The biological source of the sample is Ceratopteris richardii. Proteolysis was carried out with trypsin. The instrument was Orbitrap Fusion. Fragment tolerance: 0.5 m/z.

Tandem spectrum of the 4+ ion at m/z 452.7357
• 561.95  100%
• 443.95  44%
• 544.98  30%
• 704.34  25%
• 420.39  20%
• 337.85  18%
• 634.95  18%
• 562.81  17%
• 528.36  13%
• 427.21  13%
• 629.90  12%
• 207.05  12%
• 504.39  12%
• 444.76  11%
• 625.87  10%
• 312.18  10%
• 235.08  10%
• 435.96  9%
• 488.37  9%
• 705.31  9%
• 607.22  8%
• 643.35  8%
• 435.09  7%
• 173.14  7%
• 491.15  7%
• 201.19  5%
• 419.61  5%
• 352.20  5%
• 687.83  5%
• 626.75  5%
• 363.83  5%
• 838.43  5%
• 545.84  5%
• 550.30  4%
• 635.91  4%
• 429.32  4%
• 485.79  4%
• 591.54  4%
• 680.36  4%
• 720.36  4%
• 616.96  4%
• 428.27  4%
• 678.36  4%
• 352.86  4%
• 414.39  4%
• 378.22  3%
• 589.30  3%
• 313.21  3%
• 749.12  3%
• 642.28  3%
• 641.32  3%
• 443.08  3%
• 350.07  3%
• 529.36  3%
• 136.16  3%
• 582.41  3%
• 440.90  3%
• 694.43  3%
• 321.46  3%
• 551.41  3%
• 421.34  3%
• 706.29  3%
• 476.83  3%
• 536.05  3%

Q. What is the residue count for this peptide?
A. 16 residues.

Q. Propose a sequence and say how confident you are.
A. {"HSLPDGILHPNSLDHR": "confident"}

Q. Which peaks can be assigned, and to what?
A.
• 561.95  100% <n/a>
• 443.95  44% <n/a>
• 544.98  30% <y9^2>
• 704.34  25% <n/a>
• 420.39  20% <y11^3>
• 337.85  18% <n/a>
• 634.95  18% <b12^2>
• 562.81  17% <n/a>
• 528.36  13% <n/a>
• 427.21  13% <y3>
• 629.90  12% <y11^2>
• 207.05  12% <b2-H2O>
• 504.39  12% <n/a>
• 444.76  11% <n/a>
• 625.87  10% <b12-H2O^2>
• 312.18  10% <y2>
• 235.08  10% <n/a>
• 435.96  9% <n/a>
• 488.37  9% <y8^2>
• 705.31  9% <n/a>
• 607.22  8% <b6>
• 643.35  8% <n/a>
• 435.09  7% <b4>
• 173.14  7% <n/a>
• 491.15  7% <n/a>
• 201.19  5% <n/a>
• 419.61  5% <n/a>
• 352.20  5% <n/a>
• 687.83  5% <n/a>
• 626.75  5% <n/a>
• 363.83  5% <n/a>
• 838.43  5% <y7>
• 545.84  5% <n/a>
• 550.30  4% <b5>
• 635.91  4% <n/a>
• 429.32  4% <n/a>
• 485.79  4% <b9^2>
• 591.54  4% <n/a>
• 680.36  4% <n/a>
• 720.36  4% <b7>
• 616.96  4% <n/a>
• 428.27  4% <y3+i>
• 678.36  4% <n/a>
• 352.86  4% <n/a>
• 414.39  4% <n/a>
• 378.22  3% <n/a>
• 589.30  3% <n/a>
• 313.21  3% <n/a>
• 749.12  3% <n/a>
• 642.28  3% <n/a>
• 641.32  3% <n/a>
• 443.08  3% <n/a>
• 350.07  3% <n/a>
• 529.36  3% <n/a>
• 136.16  3% <n/a>
• 582.41  3% <n/a>
• 440.90  3% <n/a>
• 694.43  3% <n/a>
• 321.46  3% <n/a>
• 551.41  3% <n/a>
• 421.34  3% <n/a>
• 706.29  3% <n/a>
• 476.83  3% <n/a>
• 536.05  3% <n/a>

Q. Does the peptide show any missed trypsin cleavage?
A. No site was missed.

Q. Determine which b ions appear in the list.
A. b4, b5, b6, b7, b9 and b12.

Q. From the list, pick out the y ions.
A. y2, y3, y7, y8, y9 and y11.

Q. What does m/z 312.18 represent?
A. m/z 312.18 represents y2, namely the last 2 residues (HR), charge 1+.